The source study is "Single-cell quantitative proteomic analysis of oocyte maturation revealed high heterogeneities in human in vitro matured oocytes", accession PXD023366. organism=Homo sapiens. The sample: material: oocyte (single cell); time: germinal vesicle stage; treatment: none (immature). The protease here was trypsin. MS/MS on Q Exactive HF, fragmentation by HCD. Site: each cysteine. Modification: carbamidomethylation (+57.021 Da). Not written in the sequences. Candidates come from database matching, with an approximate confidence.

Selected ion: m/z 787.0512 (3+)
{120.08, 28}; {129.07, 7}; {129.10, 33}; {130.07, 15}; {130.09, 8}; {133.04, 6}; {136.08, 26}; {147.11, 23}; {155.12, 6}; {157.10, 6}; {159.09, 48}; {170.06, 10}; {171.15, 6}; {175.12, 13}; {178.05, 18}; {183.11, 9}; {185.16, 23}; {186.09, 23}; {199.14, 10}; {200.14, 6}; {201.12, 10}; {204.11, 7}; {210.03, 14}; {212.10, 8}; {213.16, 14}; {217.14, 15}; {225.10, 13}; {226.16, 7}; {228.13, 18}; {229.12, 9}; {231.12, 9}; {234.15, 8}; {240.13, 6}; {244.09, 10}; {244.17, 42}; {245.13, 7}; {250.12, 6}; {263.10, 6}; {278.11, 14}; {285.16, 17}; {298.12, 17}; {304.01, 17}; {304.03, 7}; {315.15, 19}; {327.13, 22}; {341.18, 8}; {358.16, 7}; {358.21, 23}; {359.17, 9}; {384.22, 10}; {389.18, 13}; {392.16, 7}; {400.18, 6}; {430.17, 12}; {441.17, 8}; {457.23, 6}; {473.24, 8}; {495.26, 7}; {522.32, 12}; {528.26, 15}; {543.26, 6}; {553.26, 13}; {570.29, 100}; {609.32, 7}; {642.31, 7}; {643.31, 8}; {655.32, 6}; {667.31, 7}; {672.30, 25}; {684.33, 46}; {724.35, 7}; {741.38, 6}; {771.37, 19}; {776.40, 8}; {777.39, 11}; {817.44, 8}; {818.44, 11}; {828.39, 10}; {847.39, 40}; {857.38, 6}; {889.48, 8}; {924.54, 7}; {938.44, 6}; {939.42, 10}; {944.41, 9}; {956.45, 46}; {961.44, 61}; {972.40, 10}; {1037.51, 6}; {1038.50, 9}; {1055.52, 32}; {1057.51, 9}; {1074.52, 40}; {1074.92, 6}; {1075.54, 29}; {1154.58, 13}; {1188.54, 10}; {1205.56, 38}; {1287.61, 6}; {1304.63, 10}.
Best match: WQDLEVGQVVMLNYNPDNPK
Confidence: confident
Alternatives: nothing close
PTMs: none
Elemental formula: C105H159N27O33S
Share of listed intensity explained: 71%
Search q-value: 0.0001
Protein: E3 ubiquitin-protein ligase UHRF1 (UHRF1, Q96T88)
Residues: 214-233
Observed mass: 2358.132 Da
Residues the ladder does not order: W1-Q2
Fragment assignments: y(1)-H2O (129.10), y(1)-NH3 (130.09), immonium Y (136.08), y(1) (147.11), int VG (157.10), immonium W (159.09), int VV-CO (171.15), int GQ (186.09), int VV (199.14), int QV-CO (200.14), int DL-CO (201.12), int NP (212.10), int ML-CO (217.14), y(2)-H2O (226.16), int QV (228.13), int DL (229.12), int VM (231.12), int QD (244.09), y(2) (244.17), int ML (245.13), int NY-CO (250.12), int NY (278.11), int VGQ (285.16), b(2)-NH3 (298.12), b(2) (315.15), int NPD (327.13), y(3)-NH3 (341.18), int DLE (358.16), y(3) (358.21), int MLN (359.17), int VGQV (384.22), int NYN (392.16), b(3) (430.17), int NPDN (441.17), int DLEV (457.23), y(4) (473.24), b(4) (543.26), y(5)-NH3 (553.26), y(5) (570.29), y(6)-NH3 (667.31), b(5) (672.30), y(6) (684.33), b(6) (771.37), b(7) (828.39), y(7) (847.39), b(8)-H2O (938.44), b(8)-NH3 (939.42), y(8)-NH3 (944.41), b(8) (956.45), y(8) (961.44), b(9)-H2O (1037.51), b(9) (1055.52), y(9) (1074.52), b(10) (1154.58), y(10)-NH3 (1188.54), y(10) (1205.56), y(11)-NH3 (1287.61), y(11) (1304.63)